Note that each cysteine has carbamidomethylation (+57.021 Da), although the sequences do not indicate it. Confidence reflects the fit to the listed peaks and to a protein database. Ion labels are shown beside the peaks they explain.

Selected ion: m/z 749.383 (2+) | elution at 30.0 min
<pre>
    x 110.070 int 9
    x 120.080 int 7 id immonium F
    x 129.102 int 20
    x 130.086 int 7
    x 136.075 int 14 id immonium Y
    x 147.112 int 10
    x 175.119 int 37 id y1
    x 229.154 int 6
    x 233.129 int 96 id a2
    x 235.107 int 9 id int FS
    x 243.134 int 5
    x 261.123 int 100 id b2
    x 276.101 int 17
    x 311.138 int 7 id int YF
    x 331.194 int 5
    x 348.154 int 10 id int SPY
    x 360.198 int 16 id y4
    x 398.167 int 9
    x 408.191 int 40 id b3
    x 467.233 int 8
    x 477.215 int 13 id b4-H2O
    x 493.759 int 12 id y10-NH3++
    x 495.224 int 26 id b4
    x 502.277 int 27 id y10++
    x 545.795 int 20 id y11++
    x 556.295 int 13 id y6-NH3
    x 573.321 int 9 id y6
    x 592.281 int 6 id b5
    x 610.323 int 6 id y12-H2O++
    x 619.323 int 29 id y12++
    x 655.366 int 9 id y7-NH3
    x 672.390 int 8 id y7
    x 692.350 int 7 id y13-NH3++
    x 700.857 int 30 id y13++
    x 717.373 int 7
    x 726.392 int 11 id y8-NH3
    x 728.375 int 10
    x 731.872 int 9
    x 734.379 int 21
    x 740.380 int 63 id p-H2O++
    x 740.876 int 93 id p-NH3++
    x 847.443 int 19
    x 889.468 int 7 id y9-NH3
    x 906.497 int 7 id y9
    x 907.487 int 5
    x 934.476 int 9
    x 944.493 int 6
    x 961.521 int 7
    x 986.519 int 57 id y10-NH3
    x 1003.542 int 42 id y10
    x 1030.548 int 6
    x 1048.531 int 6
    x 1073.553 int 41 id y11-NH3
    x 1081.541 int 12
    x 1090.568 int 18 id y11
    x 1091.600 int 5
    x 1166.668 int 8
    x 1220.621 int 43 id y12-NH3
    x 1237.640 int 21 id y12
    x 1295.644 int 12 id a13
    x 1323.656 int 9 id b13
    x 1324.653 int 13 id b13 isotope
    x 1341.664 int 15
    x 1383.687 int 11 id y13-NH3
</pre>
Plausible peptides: {"PYFSPYAVGRGGAR": "99%"}
Modifications: none
Bonds covered: 9 of 13

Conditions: Sample conditions: run type: standard. Acquired with HCD fragmentation. Sample: chemically synthesised peptides.